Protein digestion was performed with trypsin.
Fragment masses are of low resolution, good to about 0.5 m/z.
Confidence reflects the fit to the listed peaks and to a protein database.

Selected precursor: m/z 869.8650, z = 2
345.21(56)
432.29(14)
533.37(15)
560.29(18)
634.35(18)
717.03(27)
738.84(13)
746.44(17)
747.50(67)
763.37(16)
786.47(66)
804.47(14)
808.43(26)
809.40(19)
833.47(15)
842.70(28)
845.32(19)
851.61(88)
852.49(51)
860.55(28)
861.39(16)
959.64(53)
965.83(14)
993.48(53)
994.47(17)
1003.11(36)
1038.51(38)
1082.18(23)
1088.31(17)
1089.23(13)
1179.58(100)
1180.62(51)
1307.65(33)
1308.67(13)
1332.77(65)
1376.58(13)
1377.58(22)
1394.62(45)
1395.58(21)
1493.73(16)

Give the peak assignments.
  345.21 y3
  432.29 b3
  533.37 y5
  560.29 b4
  634.35 y6
  746.44 b5 or y7-NH3
  747.50 y12^2
  763.37 y7
  804.47 y13^2
  833.47 a6
  993.48 y9
  994.47 y9 iso1
  1179.58 y10
  1180.62 y10 iso1
  1307.65 y11
  1308.67 y11 iso1
  1376.58 b11-H2O
  1377.58 b11-NH3
  1394.62 b11
  1395.58 b11 iso1
  1493.73 y12

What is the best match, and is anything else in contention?
MNWQWDDETGMPTK, probability 99%

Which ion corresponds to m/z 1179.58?
m/z 1179.58 is y10: the last 10 residues (WDDETGMPTK), charge 1+.

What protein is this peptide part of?
Glycerol-3-phosphate dehydrogenase [NAD(+)] (CHLRE_10g421700v5, A0A2K3D977), residues 221 to 234.

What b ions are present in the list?
b3, b4 and b11.

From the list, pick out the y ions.
y3, y5, y6, y7, y9, y10, y11, y12 and y13.